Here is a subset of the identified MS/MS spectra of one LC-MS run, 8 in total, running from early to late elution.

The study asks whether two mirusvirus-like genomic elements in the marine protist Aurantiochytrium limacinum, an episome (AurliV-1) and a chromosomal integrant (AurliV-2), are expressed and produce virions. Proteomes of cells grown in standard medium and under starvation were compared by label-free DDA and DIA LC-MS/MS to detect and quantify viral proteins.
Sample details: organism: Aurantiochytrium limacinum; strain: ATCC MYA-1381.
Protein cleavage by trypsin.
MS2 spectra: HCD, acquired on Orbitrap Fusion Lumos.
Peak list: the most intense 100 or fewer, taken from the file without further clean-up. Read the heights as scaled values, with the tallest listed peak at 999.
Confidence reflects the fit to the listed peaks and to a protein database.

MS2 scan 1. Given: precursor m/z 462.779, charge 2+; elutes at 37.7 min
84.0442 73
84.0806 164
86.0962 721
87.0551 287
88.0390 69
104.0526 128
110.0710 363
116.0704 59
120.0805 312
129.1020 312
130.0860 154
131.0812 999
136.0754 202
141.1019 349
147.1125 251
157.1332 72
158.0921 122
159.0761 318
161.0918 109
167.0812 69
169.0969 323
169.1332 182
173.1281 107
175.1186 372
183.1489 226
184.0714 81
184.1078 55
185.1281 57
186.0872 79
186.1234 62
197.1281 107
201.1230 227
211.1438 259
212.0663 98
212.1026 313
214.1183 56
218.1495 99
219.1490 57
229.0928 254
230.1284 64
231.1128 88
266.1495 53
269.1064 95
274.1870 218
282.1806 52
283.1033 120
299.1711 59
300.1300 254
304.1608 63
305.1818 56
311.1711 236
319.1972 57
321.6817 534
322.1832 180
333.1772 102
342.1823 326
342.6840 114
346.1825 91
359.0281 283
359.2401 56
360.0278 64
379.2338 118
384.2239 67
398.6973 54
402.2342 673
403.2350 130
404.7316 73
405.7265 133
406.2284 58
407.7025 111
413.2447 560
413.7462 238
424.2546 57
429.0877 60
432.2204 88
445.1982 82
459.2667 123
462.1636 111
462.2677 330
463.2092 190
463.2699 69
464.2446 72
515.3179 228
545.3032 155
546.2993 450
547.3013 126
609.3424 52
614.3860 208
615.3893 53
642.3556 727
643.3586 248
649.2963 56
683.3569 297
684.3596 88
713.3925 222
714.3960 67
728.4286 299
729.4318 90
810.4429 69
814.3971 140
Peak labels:
- immonium K-NH3, 84.0806
- immonium L/I, 86.0962
- immonium N, 87.0551
- y1-H2O, 129.1020
- y1-NH3, 130.0860
- y1, 147.1125
- a2, 169.1332
- b2, 197.1281
- y2-NH3, 201.1230
- y2, 218.1495
- y3, 305.1818
- b3, 311.1711
- y4-H2O, 384.2239
- y4, 402.2342
- y4 13C, 403.2350
- y8-NH3 2+, 404.7316
- y8 2+, 413.2447
- y8 2+ 13C, 413.7462
- PNVL internal, 424.2546
- y5, 515.3179
- y6, 614.3860
- y6 13C, 615.3893
- y7, 728.4286
- y7 13C, 729.4318
Proposed sequence: VPNVLPSAK (very high, 99%)

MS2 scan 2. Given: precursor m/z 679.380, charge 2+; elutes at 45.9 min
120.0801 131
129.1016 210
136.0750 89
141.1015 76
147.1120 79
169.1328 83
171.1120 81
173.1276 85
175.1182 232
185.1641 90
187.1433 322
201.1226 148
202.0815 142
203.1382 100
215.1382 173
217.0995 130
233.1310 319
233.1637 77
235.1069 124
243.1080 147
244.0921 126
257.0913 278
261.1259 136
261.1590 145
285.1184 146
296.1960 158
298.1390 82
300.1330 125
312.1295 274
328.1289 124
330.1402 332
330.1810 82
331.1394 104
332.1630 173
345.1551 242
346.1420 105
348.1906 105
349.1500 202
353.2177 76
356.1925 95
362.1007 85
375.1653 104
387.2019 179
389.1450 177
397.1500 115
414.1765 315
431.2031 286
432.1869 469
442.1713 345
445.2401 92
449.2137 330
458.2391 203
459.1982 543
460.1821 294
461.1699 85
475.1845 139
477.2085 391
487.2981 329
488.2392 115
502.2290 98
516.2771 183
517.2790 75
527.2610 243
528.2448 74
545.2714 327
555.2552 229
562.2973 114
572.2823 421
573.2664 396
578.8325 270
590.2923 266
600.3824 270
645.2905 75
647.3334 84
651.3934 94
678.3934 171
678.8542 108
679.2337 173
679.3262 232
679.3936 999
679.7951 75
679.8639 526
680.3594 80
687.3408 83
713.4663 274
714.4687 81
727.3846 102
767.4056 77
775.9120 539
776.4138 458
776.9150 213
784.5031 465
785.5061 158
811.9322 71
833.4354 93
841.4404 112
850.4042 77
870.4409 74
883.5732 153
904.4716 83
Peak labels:
- y1, 175.1182
- b2, 217.0995
- b3-H2O, 328.1289
- b3, 346.1420
- b4, 475.1845
- y4, 487.2981
- y5, 600.3824
- b6, 645.2905
- y6, 713.4663
- y6 13C, 714.4687
- y7, 784.5031
- y7 13C, 785.5061
- y8, 883.5732
Proposed sequence: LCEEVAILPSKR (high, 90%)

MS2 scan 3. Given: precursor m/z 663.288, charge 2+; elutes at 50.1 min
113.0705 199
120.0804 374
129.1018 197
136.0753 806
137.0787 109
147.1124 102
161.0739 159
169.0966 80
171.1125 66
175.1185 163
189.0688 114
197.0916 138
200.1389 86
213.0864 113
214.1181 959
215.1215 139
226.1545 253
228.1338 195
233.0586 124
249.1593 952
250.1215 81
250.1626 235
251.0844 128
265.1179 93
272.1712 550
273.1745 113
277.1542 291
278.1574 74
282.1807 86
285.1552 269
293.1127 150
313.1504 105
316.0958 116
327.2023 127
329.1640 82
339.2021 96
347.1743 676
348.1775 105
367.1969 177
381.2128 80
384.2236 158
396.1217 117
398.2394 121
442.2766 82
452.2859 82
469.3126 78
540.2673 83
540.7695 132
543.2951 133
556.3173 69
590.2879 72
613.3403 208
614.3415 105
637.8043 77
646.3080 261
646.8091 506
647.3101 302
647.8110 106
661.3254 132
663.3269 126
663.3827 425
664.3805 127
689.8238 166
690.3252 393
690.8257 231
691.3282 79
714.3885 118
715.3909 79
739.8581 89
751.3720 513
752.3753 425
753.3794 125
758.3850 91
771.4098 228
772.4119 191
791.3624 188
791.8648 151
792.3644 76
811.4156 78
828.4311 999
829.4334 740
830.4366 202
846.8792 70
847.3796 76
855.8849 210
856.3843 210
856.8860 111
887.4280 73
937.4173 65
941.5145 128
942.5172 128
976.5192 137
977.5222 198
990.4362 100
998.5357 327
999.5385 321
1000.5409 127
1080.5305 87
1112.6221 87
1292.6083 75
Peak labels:
- immonium F, 120.0804
- y1-H2O, 129.1018
- y1, 147.1124
- a2, 161.0739
- b2, 189.0688
- y2, 250.1215
- y3-H2O, 329.1640
- y3, 347.1743
- y3 13C, 348.1775
- y5, 543.2951
- y7, 758.3850
- y8, 887.4280
- y9, 990.4362
Proposed sequence: GMFCETNPVPCK (high, 90%)

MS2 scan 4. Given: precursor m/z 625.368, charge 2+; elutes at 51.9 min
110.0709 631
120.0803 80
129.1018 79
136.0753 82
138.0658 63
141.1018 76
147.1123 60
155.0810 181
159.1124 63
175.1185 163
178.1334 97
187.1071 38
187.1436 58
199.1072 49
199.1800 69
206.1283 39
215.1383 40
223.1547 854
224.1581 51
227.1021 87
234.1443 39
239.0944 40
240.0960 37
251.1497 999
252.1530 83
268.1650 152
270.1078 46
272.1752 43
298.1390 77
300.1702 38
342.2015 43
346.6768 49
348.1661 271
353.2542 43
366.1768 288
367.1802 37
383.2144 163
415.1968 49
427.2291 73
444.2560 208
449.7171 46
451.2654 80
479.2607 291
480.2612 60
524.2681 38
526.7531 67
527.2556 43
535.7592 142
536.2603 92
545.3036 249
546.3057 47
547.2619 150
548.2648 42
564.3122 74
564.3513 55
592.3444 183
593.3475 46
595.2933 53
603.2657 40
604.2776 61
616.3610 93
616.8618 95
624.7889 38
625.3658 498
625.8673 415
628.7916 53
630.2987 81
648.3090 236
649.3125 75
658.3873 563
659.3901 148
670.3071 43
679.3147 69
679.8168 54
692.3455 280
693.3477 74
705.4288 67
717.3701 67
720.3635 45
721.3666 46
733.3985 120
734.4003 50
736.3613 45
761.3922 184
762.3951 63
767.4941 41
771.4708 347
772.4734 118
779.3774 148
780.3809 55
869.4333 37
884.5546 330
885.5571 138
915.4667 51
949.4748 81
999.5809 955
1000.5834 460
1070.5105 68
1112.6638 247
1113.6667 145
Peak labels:
- immonium H, 110.0709
- y1, 175.1185
- LT-CO internal, 187.1436
- TP internal, 199.1072
- LT internal, 215.1383
- a2, 223.1547
- a2 13C, 224.1581
- b2, 251.1497
- b2 13C, 252.1530
- LDL internal, 342.2015
- b3-H2O, 348.1661
- b3, 366.1768
- b3 13C, 367.1802
- y4-NH3, 427.2291
- y4, 444.2560
- a4, 451.2654
- b4, 479.2607
- b4 13C, 480.2612
- y5, 545.3036
- y5 13C, 546.3057
- a5, 564.3513
- b5, 592.3444
- b5 13C, 593.3475
- parent-H2O 2+, 616.3610
- parent-H2O 2+ 13C, 616.8618
- parent 2+, 625.3658
- parent 2+ 13C, 625.8673
- y6, 658.3873
- y6 13C, 659.3901
- b6, 705.4288
- y7, 771.4708
- y7 13C, 772.4734
- y8, 884.5546
- y8 13C, 885.5571
- y9, 999.5809
- y9 13C, 1000.5834
- y10, 1112.6638
- y10 13C, 1113.6667
Proposed sequence: HLDLLLTPATR (very high, 99%)

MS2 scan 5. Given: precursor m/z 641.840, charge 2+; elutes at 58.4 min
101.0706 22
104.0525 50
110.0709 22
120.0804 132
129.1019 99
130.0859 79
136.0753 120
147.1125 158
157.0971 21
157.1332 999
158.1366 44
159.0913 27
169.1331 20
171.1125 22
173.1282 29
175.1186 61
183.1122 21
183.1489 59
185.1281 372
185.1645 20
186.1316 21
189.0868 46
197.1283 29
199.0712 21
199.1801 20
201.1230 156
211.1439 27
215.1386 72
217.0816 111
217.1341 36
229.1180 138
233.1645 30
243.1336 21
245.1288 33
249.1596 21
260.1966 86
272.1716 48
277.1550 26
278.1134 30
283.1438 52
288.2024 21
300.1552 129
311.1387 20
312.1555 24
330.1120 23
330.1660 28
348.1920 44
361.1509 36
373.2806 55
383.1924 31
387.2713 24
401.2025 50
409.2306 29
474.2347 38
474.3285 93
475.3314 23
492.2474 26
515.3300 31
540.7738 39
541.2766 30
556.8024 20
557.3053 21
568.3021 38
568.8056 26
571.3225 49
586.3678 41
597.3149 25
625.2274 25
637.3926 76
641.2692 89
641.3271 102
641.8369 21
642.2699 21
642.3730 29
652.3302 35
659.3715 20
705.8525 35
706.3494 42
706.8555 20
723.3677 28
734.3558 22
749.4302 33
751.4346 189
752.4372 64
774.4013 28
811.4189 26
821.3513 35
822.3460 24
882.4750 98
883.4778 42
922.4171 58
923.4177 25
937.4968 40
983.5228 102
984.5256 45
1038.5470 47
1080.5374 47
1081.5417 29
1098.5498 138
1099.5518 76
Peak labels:
- immonium M, 104.0525
- y1-H2O, 129.1019
- y1-NH3, 130.0859
- immonium Y, 136.0753
- y1, 147.1125
- a2, 157.1332
- a2 13C, 158.1366
- b2, 185.1281
- b2 13C, 186.1316
- DT-CO internal, 189.0868
- TL-H2O internal, 197.1283
- DT-H2O internal, 199.0712
- LD-CO internal, 201.1230
- TL internal, 215.1386
- DT internal, 217.0816
- LD internal, 229.1180
- y2, 260.1966
- NY internal, 278.1134
- b3, 300.1552
- LDT-H2O internal, 312.1555
- LDT internal, 330.1660
- y3, 373.2806
- b4-H2O, 383.1924
- b4, 401.2025
- y4, 474.3285
- y4 13C, 475.3314
- NYTL internal, 492.2474
- y9-H2O 2+, 540.7738
- y9-H2O 2+ 13C, 541.2766
- y10-H2O 2+, 597.3149
- y5, 637.3926
- parent 2+, 641.8369
- y6, 751.4346
- y6 13C, 752.4372
- y7, 882.4750
- y7 13C, 883.4778
- y8, 983.5228
- y8 13C, 984.5256
- y9-H2O, 1080.5374
- y9-H2O 13C, 1081.5417
- y9, 1098.5498
- y9 13C, 1099.5518
Proposed sequence: ALDTMNYTLIK (very high, 99%)

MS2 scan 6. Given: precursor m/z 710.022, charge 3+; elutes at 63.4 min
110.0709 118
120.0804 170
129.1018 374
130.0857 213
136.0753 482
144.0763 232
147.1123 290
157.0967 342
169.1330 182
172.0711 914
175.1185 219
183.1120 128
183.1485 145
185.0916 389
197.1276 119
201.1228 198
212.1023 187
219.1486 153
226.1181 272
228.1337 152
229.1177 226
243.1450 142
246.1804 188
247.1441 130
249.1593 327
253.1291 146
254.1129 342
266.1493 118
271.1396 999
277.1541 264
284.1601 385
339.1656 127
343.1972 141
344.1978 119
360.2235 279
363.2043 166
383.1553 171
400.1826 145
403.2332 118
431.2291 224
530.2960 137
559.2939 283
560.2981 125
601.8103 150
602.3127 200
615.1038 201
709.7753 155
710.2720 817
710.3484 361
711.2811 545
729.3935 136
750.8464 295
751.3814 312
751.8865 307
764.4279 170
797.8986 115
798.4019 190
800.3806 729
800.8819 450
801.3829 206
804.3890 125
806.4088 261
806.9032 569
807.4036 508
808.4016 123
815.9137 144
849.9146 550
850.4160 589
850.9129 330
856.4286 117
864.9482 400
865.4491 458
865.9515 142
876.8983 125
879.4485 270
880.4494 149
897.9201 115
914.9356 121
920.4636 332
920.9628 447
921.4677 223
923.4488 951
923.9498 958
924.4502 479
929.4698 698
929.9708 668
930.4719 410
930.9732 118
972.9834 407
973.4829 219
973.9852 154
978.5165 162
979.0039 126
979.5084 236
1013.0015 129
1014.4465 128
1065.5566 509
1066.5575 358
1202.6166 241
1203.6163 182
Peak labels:
- immonium H, 110.0709
- y1-H2O, 129.1018
- y1-NH3, 130.0857
- immonium Y, 136.0753
- a2, 144.0763
- y1, 147.1123
- GV internal, 157.0967
- b2, 172.0711
- VE-CO internal, 201.1228
- VQ internal, 228.1337
- VE internal, 229.1177
- a3, 243.1450
- y2, 246.1804
- YL-CO internal, 249.1593
- b3-H2O, 253.1291
- b3-NH3, 254.1129
- b3, 271.1396
- YL internal, 277.1541
- y3-NH3, 343.1972
- y3, 360.2235
- b4-NH3, 383.1553
- b4, 400.1826
- y7-H2O 2+, 431.2291
- y10 2+, 601.8103
- y10 2+ 13C, 602.3127
- y13 2+, 751.3814
- y13 2+ 13C, 751.8865
- y6, 764.4279
- y14-H2O 2+, 806.4088
- y14-NH3 2+, 806.9032
- y14-NH3 2+ 13C, 807.4036
- y15-NH3 2+, 856.4286
- y15 2+, 864.9482
- y15 2+ 13C, 865.4491
- y15 2+ 13C2, 865.9515
- y7, 879.4485
- y7 13C, 880.4494
- y16-H2O 2+, 920.4636
- y16-NH3 2+, 920.9628
- y16-NH3 2+ 13C, 921.4677
- y16 2+, 929.4698
- y16 2+ 13C, 929.9708
- y16 2+ 13C2, 930.4719
- y16 2+ 13C3, 930.9732
- y8, 978.5165
- y17 2+, 979.0039
- y17 2+ 13C, 979.5084
- y9, 1065.5566
- y9 13C, 1066.5575
- y10, 1202.6166
- y10 13C, 1203.6163
Proposed sequence: NGVEVQGELHSVDQYLNVK (high, 90%)

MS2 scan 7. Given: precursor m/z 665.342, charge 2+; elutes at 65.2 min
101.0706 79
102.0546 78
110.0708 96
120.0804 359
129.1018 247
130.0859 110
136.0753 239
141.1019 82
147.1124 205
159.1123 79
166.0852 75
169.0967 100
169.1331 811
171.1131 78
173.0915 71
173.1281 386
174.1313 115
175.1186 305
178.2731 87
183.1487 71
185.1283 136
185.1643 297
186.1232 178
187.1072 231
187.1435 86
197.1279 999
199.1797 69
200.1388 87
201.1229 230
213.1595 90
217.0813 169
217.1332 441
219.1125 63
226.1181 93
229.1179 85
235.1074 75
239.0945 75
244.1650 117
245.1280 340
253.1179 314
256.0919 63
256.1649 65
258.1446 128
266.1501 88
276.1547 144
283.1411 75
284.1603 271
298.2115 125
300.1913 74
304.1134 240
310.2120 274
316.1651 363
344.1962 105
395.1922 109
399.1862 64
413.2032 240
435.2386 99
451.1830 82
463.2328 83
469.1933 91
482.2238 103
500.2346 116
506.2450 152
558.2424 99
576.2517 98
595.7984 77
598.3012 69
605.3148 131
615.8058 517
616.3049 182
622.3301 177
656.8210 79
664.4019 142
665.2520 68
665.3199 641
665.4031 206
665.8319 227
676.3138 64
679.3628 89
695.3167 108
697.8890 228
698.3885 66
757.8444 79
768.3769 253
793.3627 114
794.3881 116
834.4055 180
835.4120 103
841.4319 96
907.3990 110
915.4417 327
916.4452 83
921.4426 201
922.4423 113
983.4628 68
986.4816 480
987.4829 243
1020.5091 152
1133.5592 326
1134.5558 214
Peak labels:
- immonium E, 102.0546
- immonium F, 120.0804
- y1-H2O, 129.1018
- y1-NH3, 130.0859
- immonium Y, 136.0753
- y1, 147.1124
- a2, 169.1331
- b2, 197.1279
- y2-H2O, 258.1446
- y2, 276.1547
- PFA internal, 316.1651
- b3, 344.1962
- PFAF internal, 463.2328
- y4, 506.2450
- y5, 605.3148
- y10 2+, 615.8058
- y10 2+ 13C, 616.3049
- parent-NH3 2+, 656.8210
- y6, 768.3769
- y7, 915.4417
- y7 13C, 916.4452
- y8, 986.4816
- y8 13C, 987.4829
- y9, 1133.5592
- y9 13C, 1134.5558
Proposed sequence: VPFAFYVTEEK (very high, 99%)

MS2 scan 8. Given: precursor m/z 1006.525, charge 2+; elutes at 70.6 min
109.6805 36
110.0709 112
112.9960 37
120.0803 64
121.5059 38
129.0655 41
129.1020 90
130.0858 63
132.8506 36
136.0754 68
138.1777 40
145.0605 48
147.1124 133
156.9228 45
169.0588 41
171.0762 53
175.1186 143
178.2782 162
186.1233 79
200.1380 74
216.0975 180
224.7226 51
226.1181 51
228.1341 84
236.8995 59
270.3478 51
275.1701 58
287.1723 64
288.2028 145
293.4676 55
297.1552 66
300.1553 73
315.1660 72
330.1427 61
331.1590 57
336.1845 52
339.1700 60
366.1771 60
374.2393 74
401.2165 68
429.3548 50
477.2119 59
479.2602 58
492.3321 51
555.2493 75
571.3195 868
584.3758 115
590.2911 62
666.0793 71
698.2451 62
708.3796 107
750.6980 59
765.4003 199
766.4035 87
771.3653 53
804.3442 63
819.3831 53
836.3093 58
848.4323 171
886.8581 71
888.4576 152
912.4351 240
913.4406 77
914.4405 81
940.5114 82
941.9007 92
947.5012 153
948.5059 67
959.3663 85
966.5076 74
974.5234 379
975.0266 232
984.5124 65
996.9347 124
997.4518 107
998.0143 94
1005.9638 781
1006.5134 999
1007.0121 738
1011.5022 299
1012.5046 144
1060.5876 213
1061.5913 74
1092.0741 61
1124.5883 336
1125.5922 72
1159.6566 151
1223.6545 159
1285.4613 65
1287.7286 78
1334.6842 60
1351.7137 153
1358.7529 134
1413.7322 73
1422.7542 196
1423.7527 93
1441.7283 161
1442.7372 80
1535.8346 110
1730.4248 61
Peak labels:
- immonium H, 110.0709
- immonium F, 120.0803
- b2, 129.0655
- y1, 175.1186
- QV-CO internal, 200.1380
- QV internal, 228.1341
- y2, 288.2028
- GEI internal, 300.1553
- b4, 330.1427
- b5, 477.2119
- y5, 571.3195
- b6, 590.2911
- y6, 708.3796
- y7, 765.4003
- y7 13C, 766.4035
- y8-CH4SO, 848.4323
- b9, 888.4576
- y8, 912.4351
- y8 13C, 913.4406
- y8 13C2, 914.4405
- y9-CH4SO, 947.5012
- y9-CH4SO 13C, 948.5059
- parent-CH4SO 2+, 974.5234
- parent-CH4SO 2+ 13C, 975.0266
- b10-NH3, 984.5124
- parent-NH3 2+, 998.0143
- y9, 1011.5022
- y9 13C, 1012.5046
- y10-CH4SO, 1060.5876
- y10-CH4SO 13C, 1061.5913
- y10, 1124.5883
- y10 13C, 1125.5922
- y11-CH4SO, 1159.6566
- y11, 1223.6545
- y12-NH3, 1334.6842
- y12, 1351.7137
- y13-CH4SO, 1358.7529
- a14, 1413.7322
- y13, 1422.7542
- y13 13C, 1423.7527
- b14, 1441.7283
- b14 13C, 1442.7372
- y14, 1535.8346
Proposed sequence: GANSFLAQVIVM(ox)GHPGEIR (very high, 99%)